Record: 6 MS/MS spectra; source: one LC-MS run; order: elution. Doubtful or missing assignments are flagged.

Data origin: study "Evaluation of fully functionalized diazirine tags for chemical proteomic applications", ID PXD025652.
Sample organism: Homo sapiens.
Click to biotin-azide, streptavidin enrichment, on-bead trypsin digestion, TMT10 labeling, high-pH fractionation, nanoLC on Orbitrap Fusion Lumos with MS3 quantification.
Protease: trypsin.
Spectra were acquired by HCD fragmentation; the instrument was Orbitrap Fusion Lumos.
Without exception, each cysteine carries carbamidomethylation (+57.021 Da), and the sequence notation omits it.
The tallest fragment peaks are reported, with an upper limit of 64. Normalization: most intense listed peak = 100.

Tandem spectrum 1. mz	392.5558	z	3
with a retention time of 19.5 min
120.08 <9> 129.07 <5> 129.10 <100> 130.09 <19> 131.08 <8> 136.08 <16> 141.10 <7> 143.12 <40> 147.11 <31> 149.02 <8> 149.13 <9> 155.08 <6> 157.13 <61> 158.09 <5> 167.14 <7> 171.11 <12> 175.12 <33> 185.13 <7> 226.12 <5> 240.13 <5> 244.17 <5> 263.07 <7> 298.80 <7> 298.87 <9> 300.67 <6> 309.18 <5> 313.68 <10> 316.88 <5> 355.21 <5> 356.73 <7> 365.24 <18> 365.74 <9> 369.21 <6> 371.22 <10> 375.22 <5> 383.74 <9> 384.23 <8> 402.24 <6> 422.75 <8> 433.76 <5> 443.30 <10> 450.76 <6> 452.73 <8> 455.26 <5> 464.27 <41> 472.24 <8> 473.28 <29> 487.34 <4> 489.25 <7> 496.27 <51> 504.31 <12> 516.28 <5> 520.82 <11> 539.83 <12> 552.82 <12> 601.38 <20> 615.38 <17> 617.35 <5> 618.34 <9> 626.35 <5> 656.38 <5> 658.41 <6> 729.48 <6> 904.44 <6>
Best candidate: AIM(+15.99)DKKANIR
Estimated confidence: high
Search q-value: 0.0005
Peak annotations: 157.13 (a2), 158.09 (y1-17), 175.12 (y1), 185.13 (b2), 356.73 (y6-17^2+), 365.24 (y6^2+), 371.22 (p-64^3+), 402.24 (y3), 422.75 (y7^2+), 464.27 (y8-64^2+), 473.28 (y4), 496.27 (y8^2+), 520.82 (y9-64^2+), 552.82 (y9^2+), 601.38 (y5), 729.48 (y6)

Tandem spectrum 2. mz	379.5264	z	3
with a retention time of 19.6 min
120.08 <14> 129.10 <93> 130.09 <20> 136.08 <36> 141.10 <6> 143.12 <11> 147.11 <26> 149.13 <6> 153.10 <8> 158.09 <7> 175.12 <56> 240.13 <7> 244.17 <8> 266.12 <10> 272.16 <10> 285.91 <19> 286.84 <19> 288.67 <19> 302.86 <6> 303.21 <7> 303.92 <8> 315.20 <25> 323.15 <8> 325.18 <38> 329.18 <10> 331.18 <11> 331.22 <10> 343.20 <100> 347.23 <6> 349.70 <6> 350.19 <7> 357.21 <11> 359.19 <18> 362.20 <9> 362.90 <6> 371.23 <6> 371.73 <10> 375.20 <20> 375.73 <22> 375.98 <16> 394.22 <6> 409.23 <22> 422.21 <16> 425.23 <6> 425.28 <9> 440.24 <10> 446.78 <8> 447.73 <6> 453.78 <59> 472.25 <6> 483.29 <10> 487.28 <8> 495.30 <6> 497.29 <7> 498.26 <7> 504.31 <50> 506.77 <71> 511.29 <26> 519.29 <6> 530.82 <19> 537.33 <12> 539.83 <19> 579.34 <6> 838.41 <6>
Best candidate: QEYQEKGVR
Estimated confidence: medium
Peak annotations: 136.08 (imm(Y)), 158.09 (y1-17), 175.12 (y1), 331.22 (y3), 349.70 (y6-18^2+), 350.19 (y6-17^2+), 440.24 (y7^2+)

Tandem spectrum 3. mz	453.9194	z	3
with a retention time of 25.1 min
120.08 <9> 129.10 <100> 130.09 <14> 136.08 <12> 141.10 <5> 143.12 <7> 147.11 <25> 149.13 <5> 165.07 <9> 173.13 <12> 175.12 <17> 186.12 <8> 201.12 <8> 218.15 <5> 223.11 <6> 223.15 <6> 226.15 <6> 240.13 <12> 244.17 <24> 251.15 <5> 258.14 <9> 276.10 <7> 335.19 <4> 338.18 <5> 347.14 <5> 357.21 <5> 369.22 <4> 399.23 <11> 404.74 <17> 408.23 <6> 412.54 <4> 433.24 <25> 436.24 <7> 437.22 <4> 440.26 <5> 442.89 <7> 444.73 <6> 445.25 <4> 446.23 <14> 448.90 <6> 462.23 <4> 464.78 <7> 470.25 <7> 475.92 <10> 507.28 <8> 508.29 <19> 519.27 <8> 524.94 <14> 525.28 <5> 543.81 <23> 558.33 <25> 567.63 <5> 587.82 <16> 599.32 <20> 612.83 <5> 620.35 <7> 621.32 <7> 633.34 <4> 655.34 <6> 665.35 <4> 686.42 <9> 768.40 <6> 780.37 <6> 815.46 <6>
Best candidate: GKSLKDEDVLQK
Estimated confidence: fairly high
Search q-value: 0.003
Peak annotations: 129.10 (y1-18), 130.09 (y1-17), 147.11 (y1), 186.12 (b2), 244.17 (y4^2+), 258.14 (y2-17), 437.22 (b8^2+), 587.82 (y10^2+)

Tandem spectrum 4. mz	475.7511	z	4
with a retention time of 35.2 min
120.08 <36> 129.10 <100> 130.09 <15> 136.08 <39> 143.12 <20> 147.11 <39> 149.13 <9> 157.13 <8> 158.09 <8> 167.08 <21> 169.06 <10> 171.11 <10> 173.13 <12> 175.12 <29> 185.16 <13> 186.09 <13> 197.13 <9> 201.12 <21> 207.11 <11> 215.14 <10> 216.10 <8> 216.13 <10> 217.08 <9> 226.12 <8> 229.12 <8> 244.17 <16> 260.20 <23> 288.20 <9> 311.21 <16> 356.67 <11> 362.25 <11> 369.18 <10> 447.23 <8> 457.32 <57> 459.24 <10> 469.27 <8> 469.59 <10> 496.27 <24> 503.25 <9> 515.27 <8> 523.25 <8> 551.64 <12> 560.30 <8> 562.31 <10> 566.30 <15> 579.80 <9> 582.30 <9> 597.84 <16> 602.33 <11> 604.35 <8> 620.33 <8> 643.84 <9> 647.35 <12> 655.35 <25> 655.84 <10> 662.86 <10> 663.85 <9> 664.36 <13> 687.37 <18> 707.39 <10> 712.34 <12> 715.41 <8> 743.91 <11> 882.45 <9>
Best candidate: ANEVISKLYAVHQEGNK
Estimated confidence: high
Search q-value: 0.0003
Peak annotations: 129.10 (y1-18), 130.09 (y1-17), 136.08 (imm(Y)), 147.11 (y1), 158.09 (a2), 169.06 (b2-17), 186.09 (b2), 356.67 (y6^2+), 447.23 (y4), 496.27 (y13^3+), 523.25 (y9^2+), 579.80 (y10^2+), 643.84 (y11^2+), 687.37 (y12^2+), 712.34 (y6), 743.91 (y13^2+), 882.45 (y8)

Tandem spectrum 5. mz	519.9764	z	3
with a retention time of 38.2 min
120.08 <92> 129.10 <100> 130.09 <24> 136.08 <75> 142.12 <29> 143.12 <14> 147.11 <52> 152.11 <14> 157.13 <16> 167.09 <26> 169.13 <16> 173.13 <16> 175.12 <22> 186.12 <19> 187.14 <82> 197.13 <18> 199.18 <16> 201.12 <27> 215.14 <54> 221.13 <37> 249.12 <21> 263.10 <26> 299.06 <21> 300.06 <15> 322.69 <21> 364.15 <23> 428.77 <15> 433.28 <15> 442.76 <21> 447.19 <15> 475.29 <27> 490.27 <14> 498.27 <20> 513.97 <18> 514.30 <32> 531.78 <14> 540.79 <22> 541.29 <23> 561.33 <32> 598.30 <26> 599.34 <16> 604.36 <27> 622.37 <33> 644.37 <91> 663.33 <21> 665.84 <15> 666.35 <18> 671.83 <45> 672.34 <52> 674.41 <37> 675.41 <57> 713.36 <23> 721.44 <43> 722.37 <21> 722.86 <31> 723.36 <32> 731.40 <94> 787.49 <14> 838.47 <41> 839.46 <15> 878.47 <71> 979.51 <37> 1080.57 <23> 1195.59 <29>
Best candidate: SGLKKQELLEALTK
Estimated confidence: fairly high
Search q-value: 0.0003
Peak annotations: 129.10 (y1-18), 130.09 (y1-17), 147.11 (y1), 442.76 (b8^2+), 513.97 (p-18^3+), 514.30 (p-17^3+), 561.33 (y5), 599.34 (b11^2+), 674.41 (y6), 787.49 (y7)
Further peaks fit a co-eluting peptide: LTFDTTFSPNTGKK (3+, m/z 519.60): 215.14 (b2), 433.28 (y4), 644.37 (y6), 731.40 (y7), 878.47 (y8), 979.51 (y9), 1080.57 (y10), 1195.59 (y11)

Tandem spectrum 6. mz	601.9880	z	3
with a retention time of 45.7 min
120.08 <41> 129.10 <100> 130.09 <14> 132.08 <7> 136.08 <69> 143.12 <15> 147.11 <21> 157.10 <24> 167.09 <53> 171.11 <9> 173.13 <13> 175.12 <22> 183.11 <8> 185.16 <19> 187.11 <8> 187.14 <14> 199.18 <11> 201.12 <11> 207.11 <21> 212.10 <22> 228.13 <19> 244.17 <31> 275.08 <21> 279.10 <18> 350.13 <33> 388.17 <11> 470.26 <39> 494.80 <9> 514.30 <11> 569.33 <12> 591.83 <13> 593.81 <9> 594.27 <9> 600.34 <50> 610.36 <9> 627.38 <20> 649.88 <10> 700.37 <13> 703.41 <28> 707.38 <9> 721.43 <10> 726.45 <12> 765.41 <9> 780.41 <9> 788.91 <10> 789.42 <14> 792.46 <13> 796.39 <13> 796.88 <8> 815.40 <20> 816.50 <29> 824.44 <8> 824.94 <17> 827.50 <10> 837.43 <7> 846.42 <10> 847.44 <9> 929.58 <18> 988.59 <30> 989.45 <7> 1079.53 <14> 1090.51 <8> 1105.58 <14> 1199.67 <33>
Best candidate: GVAYDVPNPVFLEQKK
Estimated confidence: high
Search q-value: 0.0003
Peak annotations: 120.08 (imm(F)), 129.10 (a2), 130.09 (y1-17), 136.08 (imm(Y)), 143.12 (internal VA-28), 147.11 (y1), 157.10 (b2), 171.11 (internal VA), 212.10 (internal PN), 228.13 (b3), 279.10 (internal YD), 350.13 (internal AYD), 494.80 (y8^2+), 514.30 (y4-18), 591.83 (y10-17^2+), 600.34 (y10^2+), 627.38 (y5-18), 649.88 (y11^2+), 707.38 (y12^2+), 780.41 (y13-17^2+), 788.91 (y13^2+), 789.42 (y13^2+ isotope), 792.46 (y6), 824.44 (y14^2+), 988.59 (y8), 1199.67 (y10)
Further peaks fit a co-eluting peptide: KGINTLVTYDMVPEPK (3+, m/z 602.32): 244.17 (y2), 470.26 (y4), 569.33 (y5), 700.37 (y6), 726.45 (b7), 815.40 (y7), 827.50 (b8), 1105.58 (b10)